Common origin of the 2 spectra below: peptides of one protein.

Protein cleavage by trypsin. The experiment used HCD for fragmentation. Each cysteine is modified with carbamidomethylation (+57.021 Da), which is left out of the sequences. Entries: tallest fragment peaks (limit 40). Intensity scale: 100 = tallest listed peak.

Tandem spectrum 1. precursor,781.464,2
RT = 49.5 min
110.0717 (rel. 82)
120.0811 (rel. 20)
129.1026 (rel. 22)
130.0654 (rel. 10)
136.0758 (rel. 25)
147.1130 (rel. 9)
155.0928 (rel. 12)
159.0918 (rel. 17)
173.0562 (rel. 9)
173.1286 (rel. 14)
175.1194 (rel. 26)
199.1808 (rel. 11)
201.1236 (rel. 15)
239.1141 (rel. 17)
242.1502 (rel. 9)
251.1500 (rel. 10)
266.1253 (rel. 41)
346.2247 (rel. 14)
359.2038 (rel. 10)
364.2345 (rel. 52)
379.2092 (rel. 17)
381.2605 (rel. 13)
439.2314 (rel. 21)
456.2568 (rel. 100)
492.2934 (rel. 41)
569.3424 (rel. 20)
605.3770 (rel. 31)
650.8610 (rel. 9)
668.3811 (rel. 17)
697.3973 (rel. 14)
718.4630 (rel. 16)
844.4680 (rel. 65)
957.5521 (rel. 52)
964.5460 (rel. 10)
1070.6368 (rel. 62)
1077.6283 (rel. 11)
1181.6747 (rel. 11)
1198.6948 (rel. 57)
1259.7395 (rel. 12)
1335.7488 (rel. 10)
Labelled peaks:
456.2568,y4
110.0717,immonium H
844.4680,y7
1070.6368,y9
1198.6948,y10
957.5521,y8
364.2345,b3
492.2934,b4
266.1253,int HQ
605.3770,b5
175.1194,y1
439.2314,y4-NH3
120.0811,immonium F
569.3424,y5
379.2092,int LHQ
668.3811,y11^2
718.4630,b6
346.2247,b3-H2O
697.3973,y6
1181.6747,y10-NH3
199.1808,a2
1335.7488,y11
251.1500,int LH
359.2038,y3
242.1502,int QL
Putative peptide: LLHQLIFQIPPSR (prob. 0.99)

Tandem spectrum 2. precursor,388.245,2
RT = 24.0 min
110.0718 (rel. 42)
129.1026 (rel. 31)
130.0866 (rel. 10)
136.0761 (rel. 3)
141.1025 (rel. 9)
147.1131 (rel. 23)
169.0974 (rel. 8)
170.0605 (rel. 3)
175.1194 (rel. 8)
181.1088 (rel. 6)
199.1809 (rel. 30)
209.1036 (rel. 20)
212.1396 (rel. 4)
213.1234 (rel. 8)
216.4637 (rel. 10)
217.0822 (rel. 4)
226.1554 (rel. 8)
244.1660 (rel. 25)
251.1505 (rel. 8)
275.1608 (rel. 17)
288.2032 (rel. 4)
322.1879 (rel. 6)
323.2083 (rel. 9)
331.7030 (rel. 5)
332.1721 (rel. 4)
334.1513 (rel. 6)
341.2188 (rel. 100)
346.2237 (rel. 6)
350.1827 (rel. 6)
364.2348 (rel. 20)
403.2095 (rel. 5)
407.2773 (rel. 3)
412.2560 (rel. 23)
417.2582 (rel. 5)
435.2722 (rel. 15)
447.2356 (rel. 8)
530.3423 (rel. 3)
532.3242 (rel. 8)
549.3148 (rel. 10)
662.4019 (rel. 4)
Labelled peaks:
341.2188,y3
110.0718,immonium H
129.1026,y1-H2O
199.1809,a2
244.1660,y2
412.2560,y4
147.1131,y1
209.1036,int HA
364.2348,b3
275.1608,y5^2
435.2722,b4
130.0866,y1-NH3
549.3148,y5
323.2083,y3-H2O
141.1025,int AP-CO
251.1505,int LH
169.0974,int AP
532.3242,b5
226.1554,y2-H2O
181.1088,int HA-CO
322.1879,int LHA
346.2237,b3-H2O
403.2095,int HAPP
417.2582,b4-H2O
331.7030,y6^2
662.4019,y6
407.2773,a4
Putative peptide: LLHAPPK (prob. 0.99)

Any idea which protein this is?
Acidic fibroblast growth factor intracellular-binding protein (FIBP, O43427, Homo sapiens).

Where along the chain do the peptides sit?
LLHAPPK (69-75), LLHQLIFQIPPSR (76-88).

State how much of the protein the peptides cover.
Residues covered: 20; residues in the protein: 364; coverage: 5%.